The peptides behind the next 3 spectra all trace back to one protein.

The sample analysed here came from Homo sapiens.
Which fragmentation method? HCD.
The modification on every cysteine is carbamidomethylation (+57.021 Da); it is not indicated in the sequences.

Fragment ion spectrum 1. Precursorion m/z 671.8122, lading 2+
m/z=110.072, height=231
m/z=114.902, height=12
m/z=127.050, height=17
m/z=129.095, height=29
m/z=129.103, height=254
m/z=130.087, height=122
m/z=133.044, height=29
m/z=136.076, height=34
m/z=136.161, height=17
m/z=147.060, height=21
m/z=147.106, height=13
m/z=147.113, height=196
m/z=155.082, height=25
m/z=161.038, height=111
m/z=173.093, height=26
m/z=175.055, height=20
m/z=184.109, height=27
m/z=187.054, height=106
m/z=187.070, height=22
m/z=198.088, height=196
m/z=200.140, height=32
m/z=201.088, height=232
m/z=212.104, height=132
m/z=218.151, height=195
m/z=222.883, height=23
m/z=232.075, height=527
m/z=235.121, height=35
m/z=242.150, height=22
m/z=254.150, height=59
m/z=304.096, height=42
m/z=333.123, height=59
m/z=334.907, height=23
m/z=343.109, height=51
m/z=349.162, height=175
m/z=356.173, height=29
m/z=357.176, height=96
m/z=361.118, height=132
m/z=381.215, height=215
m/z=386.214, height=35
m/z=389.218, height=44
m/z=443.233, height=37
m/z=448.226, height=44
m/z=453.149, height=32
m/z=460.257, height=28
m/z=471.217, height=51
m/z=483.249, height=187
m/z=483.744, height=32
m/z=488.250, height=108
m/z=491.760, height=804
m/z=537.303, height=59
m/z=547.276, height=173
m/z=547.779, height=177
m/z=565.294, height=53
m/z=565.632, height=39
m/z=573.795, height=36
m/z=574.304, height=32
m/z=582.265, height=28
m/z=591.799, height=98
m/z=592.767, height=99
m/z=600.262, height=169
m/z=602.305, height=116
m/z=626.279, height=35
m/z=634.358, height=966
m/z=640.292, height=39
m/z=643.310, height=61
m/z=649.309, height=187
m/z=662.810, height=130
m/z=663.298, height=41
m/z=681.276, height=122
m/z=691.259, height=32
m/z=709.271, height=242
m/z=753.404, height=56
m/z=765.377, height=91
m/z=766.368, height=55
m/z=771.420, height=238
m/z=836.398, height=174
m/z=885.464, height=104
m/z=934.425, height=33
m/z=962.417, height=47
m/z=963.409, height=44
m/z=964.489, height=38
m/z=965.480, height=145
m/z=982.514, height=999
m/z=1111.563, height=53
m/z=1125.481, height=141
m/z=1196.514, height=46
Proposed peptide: CAEPNHPGVYAK (very strong, 99%)
Fragment annotation: H immonium = 110.072, y(1)-H2O = 129.103, y(1)-NH3 = 130.087, a(1) = 133.044, Y immonium = 136.076, y(1) = 147.113, internal-PG = 155.082, internal-AE-CO = 173.093, internal-PN-CO = 184.109, y(2)-H2O = 200.140, internal-AE = 201.088, internal-PN = 212.104, y(2) = 218.151, b(2) = 232.075, internal-HP = 235.121, internal-PGV = 254.150, a(3) = 333.123, b(3)-H2O = 343.109, internal-PNH = 349.162, b(3) = 361.118, y(3) = 381.215, y(7)++ = 386.214, y(8)++ = 443.233, y(9)-NH3++ = 483.249, internal-PGVYA = 488.250, y(9)++ = 491.760, y(5) = 537.303, y(10)-H2O++ = 547.276, y(10)-H2O++ M+1 = 547.779, y(11)++ = 591.799, internal-PNHPGV = 602.305, y(6) = 634.358, precursor-H2O++ = 662.810, precursor-NH3++ = 663.298, a(6) = 681.276, b(6)-H2O = 691.259, b(6) = 709.271, y(7) = 771.420, y(8) = 885.464, a(9) = 934.425, b(9) = 962.417, y(9)-NH3 = 965.480, y(9) = 982.514, y(10) = 1111.563, b(10) = 1125.481, b(11) = 1196.514

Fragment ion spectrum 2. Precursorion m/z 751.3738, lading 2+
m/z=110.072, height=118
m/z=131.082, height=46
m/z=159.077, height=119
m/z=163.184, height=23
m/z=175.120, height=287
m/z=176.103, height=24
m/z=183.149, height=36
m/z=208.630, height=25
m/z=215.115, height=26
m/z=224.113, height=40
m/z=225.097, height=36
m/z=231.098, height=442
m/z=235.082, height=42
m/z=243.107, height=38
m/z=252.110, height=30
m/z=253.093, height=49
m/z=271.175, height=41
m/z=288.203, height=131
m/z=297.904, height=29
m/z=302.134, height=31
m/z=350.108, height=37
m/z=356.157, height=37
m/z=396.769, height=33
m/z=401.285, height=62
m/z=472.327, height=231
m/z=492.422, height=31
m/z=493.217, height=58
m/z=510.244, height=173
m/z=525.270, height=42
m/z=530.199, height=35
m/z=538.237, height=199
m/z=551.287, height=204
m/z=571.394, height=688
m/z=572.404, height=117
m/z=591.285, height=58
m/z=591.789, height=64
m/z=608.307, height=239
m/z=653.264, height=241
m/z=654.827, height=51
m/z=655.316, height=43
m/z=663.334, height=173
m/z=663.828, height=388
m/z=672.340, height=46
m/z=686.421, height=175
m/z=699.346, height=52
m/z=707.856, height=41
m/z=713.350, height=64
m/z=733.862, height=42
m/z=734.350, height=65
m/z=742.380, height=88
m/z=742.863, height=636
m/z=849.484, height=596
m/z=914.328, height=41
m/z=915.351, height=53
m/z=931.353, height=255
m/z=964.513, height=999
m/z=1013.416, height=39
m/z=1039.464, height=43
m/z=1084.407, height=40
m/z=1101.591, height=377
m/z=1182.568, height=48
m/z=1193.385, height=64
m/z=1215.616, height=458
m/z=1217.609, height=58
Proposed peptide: SAQNHDYDVALLR (very strong, 99%)
Fragment annotation: H immonium = 110.072, a(2) = 131.082, b(2) = 159.077, y(1) = 175.120, internal-QN-CO = 215.115, internal-NH-CO = 224.113, internal-HD-CO = 225.097, internal-QN = 243.107, internal-NH = 252.110, internal-HD = 253.093, y(2)-NH3 = 271.175, y(2) = 288.203, y(3) = 401.285, y(4) = 472.327, a(5) = 510.244, internal-NHDY = 530.199, b(5) = 538.237, y(9)++ = 551.287, y(5) = 571.394, y(10)++ = 608.307, b(6) = 653.264, b(12)-H2O++ = 655.316, y(11)-H2O++ = 663.334, y(11)-NH3++ = 663.828, y(11)++ = 672.340, y(6) = 686.421, y(12)-NH3++ = 699.346, y(12)++ = 707.856, precursor-NH3++ = 742.863, y(7) = 849.484, b(8)-NH3 = 914.328, b(8) = 931.353, y(8) = 964.513, y(10) = 1215.616

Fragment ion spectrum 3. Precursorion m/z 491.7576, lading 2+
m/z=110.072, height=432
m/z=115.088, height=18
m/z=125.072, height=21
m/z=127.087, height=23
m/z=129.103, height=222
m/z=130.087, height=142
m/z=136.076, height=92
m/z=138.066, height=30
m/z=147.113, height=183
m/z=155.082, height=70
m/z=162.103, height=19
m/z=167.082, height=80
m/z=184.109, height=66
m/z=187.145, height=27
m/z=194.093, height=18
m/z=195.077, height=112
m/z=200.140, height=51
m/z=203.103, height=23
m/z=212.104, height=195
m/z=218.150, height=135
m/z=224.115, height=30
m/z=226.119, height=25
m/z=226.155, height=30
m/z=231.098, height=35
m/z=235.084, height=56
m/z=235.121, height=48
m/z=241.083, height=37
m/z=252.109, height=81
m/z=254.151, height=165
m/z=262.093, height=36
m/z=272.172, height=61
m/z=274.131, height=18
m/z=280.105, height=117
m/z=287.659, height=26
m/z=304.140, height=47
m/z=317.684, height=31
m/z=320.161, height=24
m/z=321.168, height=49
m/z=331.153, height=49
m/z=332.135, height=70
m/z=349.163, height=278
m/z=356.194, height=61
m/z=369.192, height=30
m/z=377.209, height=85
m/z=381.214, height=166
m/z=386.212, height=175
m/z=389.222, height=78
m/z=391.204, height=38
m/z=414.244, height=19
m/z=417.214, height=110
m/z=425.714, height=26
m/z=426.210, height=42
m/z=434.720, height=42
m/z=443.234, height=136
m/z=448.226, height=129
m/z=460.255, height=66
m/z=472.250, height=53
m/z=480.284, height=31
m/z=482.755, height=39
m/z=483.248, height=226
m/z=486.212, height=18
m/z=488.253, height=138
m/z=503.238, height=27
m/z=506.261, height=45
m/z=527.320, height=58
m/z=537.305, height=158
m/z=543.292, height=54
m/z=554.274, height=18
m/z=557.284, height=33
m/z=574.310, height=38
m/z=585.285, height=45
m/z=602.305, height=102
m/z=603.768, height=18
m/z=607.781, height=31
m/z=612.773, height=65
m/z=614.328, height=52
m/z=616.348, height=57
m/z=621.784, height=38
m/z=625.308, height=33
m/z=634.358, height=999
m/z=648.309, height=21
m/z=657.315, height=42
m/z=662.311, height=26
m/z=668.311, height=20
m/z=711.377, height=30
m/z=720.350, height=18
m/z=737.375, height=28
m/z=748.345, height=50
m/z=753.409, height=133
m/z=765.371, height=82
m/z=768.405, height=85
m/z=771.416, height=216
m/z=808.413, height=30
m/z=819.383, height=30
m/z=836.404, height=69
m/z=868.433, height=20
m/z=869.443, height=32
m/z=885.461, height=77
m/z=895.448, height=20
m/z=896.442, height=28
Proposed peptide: PNHPGVYAK (very strong, 99%)
Fragment annotation: H immonium = 110.072, internal-PG-CO = 127.087, y(1)-H2O = 129.103, y(1)-NH3 = 130.087, Y immonium = 136.076, y(1) = 147.113, internal-PG = 155.082, a(2) = 184.109, b(2)-H2O = 194.093, b(2)-NH3 = 195.077, y(2)-H2O = 200.140, b(2) = 212.104, y(2) = 218.150, internal-NH-CO = 224.115, internal-HP = 235.121, internal-NH = 252.109, internal-PGV = 254.151, y(6)++ = 317.684, internal-GVY = 320.161, a(3) = 321.168, b(3)-H2O = 331.153, b(3)-NH3 = 332.135, b(3) = 349.163, y(3) = 381.214, y(7)++ = 386.212, internal-PGVY = 417.214, y(8)-NH3++ = 434.720, y(8)++ = 443.234, y(4) = 480.284, precursor-H2O++ = 482.755, precursor-NH3++ = 483.248, b(5)-NH3 = 486.212, internal-PGVYA = 488.253, b(5) = 503.238, y(5) = 537.305, a(6) = 574.310, b(6)-NH3 = 585.285, b(6) = 602.305, y(6) = 634.358, a(7) = 737.375, b(7)-NH3 = 748.345, b(7) = 765.371, y(7) = 771.416, a(8) = 808.413, b(8)-NH3 = 819.383, b(8) = 836.404, y(8)-NH3 = 868.433, y(8) = 885.461

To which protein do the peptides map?
Transmembrane protease serine 5 (TMPRSS5, Q9H3S3).

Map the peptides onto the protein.
SAQNHDYDVALLR (301-313), CAEPNHPGVYAK (429-440), PNHPGVYAK (432-440).

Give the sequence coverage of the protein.
25 out of 457 residues (5%).